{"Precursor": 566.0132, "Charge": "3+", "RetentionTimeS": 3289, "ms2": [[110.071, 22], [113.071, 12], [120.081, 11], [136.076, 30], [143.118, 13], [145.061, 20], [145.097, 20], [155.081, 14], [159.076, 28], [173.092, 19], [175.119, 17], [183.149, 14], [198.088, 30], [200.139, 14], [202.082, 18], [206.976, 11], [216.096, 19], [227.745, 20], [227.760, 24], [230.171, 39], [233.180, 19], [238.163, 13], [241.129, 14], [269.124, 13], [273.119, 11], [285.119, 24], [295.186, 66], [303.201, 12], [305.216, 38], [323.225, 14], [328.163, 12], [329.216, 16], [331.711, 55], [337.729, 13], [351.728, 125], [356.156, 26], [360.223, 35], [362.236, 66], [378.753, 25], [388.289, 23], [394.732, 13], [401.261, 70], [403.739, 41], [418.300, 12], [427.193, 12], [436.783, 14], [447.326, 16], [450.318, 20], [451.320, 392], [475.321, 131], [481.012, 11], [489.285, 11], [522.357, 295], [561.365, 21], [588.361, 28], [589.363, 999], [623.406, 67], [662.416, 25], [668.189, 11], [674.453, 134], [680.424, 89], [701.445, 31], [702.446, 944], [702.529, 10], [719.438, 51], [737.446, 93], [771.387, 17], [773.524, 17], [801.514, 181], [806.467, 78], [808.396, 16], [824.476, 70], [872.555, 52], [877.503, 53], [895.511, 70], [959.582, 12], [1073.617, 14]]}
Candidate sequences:
1. [TMTpro]-RQIVDLDTK[TMTpro], probability 45%
Fragment ions: y1 at 451.320, b2 at 589.363, b2 2+ at 295.186, b3 at 702.446, b3 2+ at 351.728, b4 at 801.514, b4 2+ at 401.261, a2 at 561.365, a3 at 674.453, a4 at 773.524

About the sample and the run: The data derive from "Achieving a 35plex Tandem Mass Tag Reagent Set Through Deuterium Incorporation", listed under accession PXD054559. The origin of the sample is Homo sapiens. The sample: material: cells. The sample was digested using trypsin. MS2 fragmentation method: HCD.